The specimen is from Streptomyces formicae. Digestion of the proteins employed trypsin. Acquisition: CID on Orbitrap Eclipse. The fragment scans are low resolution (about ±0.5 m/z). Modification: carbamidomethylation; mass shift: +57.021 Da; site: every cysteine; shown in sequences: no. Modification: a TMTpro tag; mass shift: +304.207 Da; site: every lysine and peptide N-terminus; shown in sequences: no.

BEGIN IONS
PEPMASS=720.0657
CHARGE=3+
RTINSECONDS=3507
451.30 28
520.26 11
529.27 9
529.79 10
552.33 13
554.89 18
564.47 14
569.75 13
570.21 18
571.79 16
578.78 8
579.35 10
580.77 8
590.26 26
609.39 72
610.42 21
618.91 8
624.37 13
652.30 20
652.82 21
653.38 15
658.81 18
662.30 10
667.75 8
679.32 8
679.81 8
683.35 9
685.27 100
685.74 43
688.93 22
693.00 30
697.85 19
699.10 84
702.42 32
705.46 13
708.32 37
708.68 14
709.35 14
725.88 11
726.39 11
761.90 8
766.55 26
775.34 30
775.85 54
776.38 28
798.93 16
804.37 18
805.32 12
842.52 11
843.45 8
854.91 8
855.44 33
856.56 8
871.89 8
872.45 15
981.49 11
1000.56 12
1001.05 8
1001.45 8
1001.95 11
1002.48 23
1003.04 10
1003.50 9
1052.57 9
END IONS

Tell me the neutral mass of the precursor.
From (m/z − 1.00728) × 3 we get 2157.175 Da.

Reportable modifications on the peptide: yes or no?
Yes. What should be reported: oxidation on M10.

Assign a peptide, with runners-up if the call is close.
ETVAHGGTVM(ox)FVGTK
Match confidence: secure, 99%

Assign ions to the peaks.
* 451.30 = y1
* 529.27 = b8 2+
* 552.33 = y2
* 578.78 = b9 2+
* 609.39 = y3
* 610.42 = y3 M+1
* 652.30 = b10 2+
* 658.81 = y10 2+
* 708.32 = y4
* 725.88 = b11 2+
* 775.85 = b12 2+
* 855.44 = y5
* 856.56 = y5 M+1
* 1002.48 = y6